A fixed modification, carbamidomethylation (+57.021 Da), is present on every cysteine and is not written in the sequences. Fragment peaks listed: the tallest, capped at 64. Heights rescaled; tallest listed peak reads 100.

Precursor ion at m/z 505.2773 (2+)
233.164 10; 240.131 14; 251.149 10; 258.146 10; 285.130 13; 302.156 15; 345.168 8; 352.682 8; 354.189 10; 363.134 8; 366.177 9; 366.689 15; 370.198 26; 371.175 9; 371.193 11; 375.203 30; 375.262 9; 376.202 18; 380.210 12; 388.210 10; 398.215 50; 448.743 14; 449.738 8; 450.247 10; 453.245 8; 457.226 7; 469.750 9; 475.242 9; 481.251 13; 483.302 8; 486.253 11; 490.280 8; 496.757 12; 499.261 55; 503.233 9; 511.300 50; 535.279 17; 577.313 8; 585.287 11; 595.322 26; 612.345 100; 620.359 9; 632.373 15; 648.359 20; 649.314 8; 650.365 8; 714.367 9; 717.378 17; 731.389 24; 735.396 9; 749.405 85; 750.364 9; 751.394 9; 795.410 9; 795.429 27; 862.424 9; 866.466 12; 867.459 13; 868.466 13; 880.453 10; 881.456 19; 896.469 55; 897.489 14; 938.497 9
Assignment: LFHLHSQK (prob. 99%)
Modifications: none
Calculated mass: 1008.5505 Da
Mass error: -10.3 ppm
Matched intensity: 59%
Cleavages seen: 6 of 7
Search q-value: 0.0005
Taxon: Homo sapiens
Precursor neutral mass: 1008.540 Da
Fragment matches:
233.164 10 "a_2"; 240.131 14 "?"; 251.149 10 "int HL"; 258.146 10 "y_2-NH3"; 285.130 13 "?"; 302.156 15 "?"; 345.168 8 "?"; 352.682 8 "?"; 354.189 10 "?"; 363.134 8 "?"; 366.177 9 "?"; 366.689 15 "y_6-NH3^2"; 370.198 26 "?"; 371.175 9 "?"; 371.193 11 "?"; 375.203 30 "y_6^2"; 375.262 9 "?"; 376.202 18 "?"; 380.210 12 "b_3-H2O"; 388.210 10 "int HLH"; 398.215 50 "b_3"; 448.743 14 "y_7^2"; 449.738 8 "?"; 450.247 10 "?"; 453.245 8 "?"; 457.226 7 "?"; 469.750 9 "?"; 475.242 9 "int HLHS"; 481.251 13 "y_4-H2O"; 483.302 8 "a_4"; 486.253 11 "?"; 490.280 8 "?"; 496.757 12 "?"; 499.261 55 "y_4"; 503.233 9 "?"; 511.300 50 "b_4"; 535.279 17 "int FHLH"; 577.313 8 "?"; 585.287 11 "?"; 595.322 26 "y_5-NH3"; 612.345 100 "y_5"; 620.359 9 "?"; 632.373 15 "?"; 648.359 20 "b_5"; 649.314 8 "?"; 650.365 8 "?"; 714.367 9 "?"; 717.378 17 "b_6-H2O"; 731.389 24 "y_6-H2O"; 735.396 9 "b_6"; 749.405 85 "y_6"; 750.364 9 "?"; 751.394 9 "?"; 795.410 9 "?"; 795.429 27 "?"; 862.424 9 "?"; 866.466 12 "?"; 867.459 13 "?"; 868.466 13 "?"; 880.453 10 "?"; 881.456 19 "?"; 896.469 55 "y_7"; 897.489 14 "?"; 938.497 9 "?"

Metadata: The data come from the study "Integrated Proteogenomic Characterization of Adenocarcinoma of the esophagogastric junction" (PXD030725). The sample comes from Homo sapiens. Sample conditions: material: esophagogastric junction tissue. Protease used: trypsin. Mass spectrometer: autoflex.